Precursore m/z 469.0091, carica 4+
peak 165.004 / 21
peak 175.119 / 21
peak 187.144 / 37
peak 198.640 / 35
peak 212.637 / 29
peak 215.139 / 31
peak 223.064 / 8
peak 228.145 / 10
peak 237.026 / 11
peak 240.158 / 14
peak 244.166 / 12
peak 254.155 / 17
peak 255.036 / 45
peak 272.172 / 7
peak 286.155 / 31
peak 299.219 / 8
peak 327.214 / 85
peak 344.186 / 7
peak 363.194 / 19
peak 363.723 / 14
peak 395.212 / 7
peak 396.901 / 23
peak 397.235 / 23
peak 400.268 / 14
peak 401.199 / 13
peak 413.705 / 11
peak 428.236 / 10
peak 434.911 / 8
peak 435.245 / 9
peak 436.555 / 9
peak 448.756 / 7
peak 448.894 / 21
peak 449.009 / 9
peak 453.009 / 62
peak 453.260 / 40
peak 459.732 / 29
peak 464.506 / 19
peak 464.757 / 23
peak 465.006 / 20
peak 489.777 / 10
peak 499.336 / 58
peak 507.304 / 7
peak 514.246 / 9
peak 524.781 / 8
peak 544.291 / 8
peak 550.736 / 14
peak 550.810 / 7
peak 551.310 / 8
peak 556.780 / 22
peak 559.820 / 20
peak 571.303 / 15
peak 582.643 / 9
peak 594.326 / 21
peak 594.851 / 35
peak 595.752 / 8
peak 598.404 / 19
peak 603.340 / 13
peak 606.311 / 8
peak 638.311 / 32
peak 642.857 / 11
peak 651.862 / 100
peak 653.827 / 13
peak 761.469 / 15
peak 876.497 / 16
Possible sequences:
1. ARVPM[Oxidation]PSNKDYVVRPK (99%)
Calculated mass: 1872.0040 Da
Explained intensity: 56%
Bond coverage: 12 of 15
Organism: Homo sapiens
Stretches of unproven order: A1-R2, N8-K9, P15-K16
Identified fragments:
mz,ion
212.637,b4++
228.145,b2+
244.166,y2+
286.155,b5++
299.219,a3+
327.214,b3+
400.268,y3+
434.911,y11+++
435.245,y11+++ 13C
453.009,precursor-CH4SO++++
453.260,precursor-CH4SO++++ 13C
464.506,precursor-H2O++++
464.757,precursor-NH3++++
465.006,precursor-NH3++++ 13C
499.336,y4+
507.304,b5-CH4SO+
550.810,y9-H2O++
551.310,y9-NH3++
556.780,b10++
559.820,y9++
571.303,b5+
594.326,y10-H2O++
598.404,y5+
603.340,y10++
638.311,b11++
642.857,y11-H2O++
651.862,y11++
761.469,y6+
876.497,y7+

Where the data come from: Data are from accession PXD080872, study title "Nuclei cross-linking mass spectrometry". The sample is from Homo sapiens. Sample conditions: run type: fraction series; strain: HEK293; material: isolated nuclei; treatment: cross-linked with Azide-A-DSBSO; dose: 4 mM; extract: DBCO-enriched cross-linked peptides. Proteins were subjected to digestion with trypsin. Note that the data were acquired on Orbitrap Exploris 480 with HCD fragmentation.